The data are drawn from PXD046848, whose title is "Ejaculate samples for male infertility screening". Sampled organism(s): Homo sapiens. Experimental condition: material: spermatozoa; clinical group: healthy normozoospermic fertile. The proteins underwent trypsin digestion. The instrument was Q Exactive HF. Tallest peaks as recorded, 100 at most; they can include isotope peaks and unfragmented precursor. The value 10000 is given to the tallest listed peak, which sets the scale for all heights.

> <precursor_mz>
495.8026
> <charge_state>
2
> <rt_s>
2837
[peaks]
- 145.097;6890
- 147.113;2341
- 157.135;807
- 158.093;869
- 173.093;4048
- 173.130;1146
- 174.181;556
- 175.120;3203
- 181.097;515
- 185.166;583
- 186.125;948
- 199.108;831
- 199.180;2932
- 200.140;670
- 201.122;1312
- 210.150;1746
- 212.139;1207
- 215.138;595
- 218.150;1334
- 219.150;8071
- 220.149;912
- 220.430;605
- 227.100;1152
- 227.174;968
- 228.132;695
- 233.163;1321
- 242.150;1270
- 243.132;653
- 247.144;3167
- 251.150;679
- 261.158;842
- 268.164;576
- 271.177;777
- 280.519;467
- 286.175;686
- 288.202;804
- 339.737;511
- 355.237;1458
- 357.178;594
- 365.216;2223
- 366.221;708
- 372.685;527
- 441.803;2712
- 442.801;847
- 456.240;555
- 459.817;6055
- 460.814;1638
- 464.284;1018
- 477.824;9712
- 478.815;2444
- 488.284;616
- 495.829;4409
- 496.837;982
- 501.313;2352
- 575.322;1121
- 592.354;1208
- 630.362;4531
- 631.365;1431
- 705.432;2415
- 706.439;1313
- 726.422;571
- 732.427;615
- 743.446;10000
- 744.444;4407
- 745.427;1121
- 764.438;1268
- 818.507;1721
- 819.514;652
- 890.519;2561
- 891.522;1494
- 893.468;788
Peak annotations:
145.097 → a2
147.113 → y1
173.093 → b2
200.140 → y2-H2O
201.122 → y2-NH3
218.150 → y2
268.164 → b3-H2O
286.175 → b3
355.237 → internal LLQ
365.216 → y3
366.221 → y3 isotope
464.284 → y4
488.284 → internal LQVF
575.322 → y5-NH3
592.354 → y5
705.432 → y6
706.439 → y6 isotope
818.507 → y7
819.514 → y7 isotope
Potential peptides:
- TALLQVFAK: almost certain, 99%
Precursor mass error: -0.3 ppm; Share of listed intensity explained: 24%; Backbone bonds with an ion: 7 of 8; Organism: Homo sapiens; Stretches of unproven order: T1-A2